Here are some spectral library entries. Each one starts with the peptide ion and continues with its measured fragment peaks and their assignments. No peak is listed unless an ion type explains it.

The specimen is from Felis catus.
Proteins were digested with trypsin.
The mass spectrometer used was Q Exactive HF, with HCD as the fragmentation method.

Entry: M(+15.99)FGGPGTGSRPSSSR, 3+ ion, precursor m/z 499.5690
120.081 28 = imm(F)
127.087 6 = int(GP-CO)
155.081 7 = int(GP)
175.119 35 = y1
231.113 5 = b2-CH4SO
267.116 53 = a2
288.133 4 = b3-CH4SO
295.111 13 = b2
417.214 15 = y8^2+
467.739 12 = y9^2+
496.250 27 = y10^2+
533.268 23 = y5
535.769 6 = y11-H2O^2+
536.263 12 = y11-NH3^2+
544.776 37 = y11^2+
564.775 5 = y12-NH3^2+
573.285 38 = y12^2+
592.786 7 = y13-H2O^2+
601.796 100 = y13^2+
675.334 24 = y14^2+
Confidence in the match: high

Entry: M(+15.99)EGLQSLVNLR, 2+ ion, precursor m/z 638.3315
101.072 11 = imm(Q)
175.119 35 = y1
213.087 27 = b2-CH4SO
249.091 100 = a2
259.075 17 = b2-H2O
270.110 13 = b3-CH4SO
277.086 46 = b2
334.107 42 = b3
402.246 18 = y3
501.316 17 = y4
614.399 15 = y5
701.431 51 = y6
812.463 15 = y7-NH3
829.490 44 = y7
942.577 13 = y8
999.595 40 = y9
Confidence in the match: high